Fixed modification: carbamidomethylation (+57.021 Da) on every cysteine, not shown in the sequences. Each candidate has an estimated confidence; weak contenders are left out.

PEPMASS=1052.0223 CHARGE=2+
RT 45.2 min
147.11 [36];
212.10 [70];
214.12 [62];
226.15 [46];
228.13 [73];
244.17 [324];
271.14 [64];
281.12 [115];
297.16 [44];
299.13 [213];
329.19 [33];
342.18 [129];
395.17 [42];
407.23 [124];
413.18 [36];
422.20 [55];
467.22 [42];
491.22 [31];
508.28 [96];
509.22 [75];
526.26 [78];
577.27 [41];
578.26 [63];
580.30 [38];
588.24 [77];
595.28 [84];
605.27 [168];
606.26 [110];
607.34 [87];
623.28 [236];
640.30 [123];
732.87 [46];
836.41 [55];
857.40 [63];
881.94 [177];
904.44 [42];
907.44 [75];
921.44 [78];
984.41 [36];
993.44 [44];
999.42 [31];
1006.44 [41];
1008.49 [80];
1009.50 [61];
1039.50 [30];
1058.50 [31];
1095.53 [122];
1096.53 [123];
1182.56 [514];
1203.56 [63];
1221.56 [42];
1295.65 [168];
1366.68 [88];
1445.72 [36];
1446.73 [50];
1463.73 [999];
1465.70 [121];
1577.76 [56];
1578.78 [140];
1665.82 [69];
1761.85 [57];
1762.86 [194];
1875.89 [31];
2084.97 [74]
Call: AGVNPSNPALSSTANDVTYPK
ID confidence: 99%
Modified residues: none; Monoisotopic mass: 2102.0280 Da; Bond coverage: 15 of 20; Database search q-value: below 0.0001; Precursor neutral mass: 2102.030 Da; Residues the ladder does not order: A1-V3, P5-S6, N15-D16
Explained peaks:
y1 147.11
y2 244.17
y3 407.23
y4 508.28
y5 607.34
y7 836.41
y8 907.44
y9 1008.49
y11 1182.56
y12 1295.65
y13 1366.68
y14 1463.73
y15 1577.76
y17 1761.85
y18 1875.89
b3 228.13
b4 342.18
b6 526.26
b7 640.30
b12 1095.53
y2-H2O 226.15
y14-H2O 1445.72
y14-NH3 1446.73
b5-NH3 422.20
b7-NH3 623.28
b10-NH3 904.44
int(NP) 212.10
int(VN) 214.12
int(GVN) 271.14
int(NPS-H2O) 281.12
int(NPS) 299.13
int(NPSN) 413.18
int(PSNPA) 467.22
int(PSNPAL) 580.30

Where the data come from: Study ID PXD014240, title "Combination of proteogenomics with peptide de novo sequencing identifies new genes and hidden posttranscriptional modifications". organism=Sordaria macrospora. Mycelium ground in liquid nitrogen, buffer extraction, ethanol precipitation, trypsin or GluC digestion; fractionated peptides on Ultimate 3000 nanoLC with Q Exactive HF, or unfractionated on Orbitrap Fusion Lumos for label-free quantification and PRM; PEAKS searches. Experimental condition: strain: R19027 (wild type); genotype: wild type; genome: PRJNA391581; material: mycelium; time: 7 days; medium: BMM liquid medium; method: trypsin digestion, pH 8. The proteins were cleaved with trypsin.